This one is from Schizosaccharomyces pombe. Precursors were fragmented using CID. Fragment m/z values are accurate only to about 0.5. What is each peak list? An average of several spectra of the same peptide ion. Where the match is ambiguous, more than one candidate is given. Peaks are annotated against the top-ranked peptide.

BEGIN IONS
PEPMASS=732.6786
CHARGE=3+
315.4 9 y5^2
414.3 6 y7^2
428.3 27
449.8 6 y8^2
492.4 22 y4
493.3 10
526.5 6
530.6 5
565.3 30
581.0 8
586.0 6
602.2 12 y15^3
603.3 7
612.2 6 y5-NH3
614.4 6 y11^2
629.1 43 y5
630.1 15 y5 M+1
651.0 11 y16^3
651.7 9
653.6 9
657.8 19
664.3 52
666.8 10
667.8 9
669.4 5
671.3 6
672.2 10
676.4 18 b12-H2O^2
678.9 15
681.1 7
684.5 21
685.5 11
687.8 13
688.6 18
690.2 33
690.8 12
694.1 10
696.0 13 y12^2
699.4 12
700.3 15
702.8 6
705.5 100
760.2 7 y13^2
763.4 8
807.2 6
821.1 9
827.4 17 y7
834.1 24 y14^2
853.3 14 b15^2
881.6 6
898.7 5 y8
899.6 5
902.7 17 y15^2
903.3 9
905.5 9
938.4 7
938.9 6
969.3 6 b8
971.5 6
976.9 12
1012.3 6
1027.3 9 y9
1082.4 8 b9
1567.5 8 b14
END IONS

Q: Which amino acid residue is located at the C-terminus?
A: R, that is, arginine.

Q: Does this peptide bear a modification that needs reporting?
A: Yes. Reportable: oxidation on M4 and oxidation on M18.

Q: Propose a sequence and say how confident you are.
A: GSTM[Oxidation]HFEYISEAVVHGLM[Oxidation]R
Confidence: near certain, 99%
Could also be: none

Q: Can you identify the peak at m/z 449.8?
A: The signal at m/z 449.8 is annotated y8^2: the last 8 residues (AVVHGLMR), charge 2+.

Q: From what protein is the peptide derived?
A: 6,7-dimethyl-8-ribityllumazine synthase (rib4, Q9UUB1), residues 90 to 108.

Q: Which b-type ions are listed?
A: b8, b9, b14 and b15.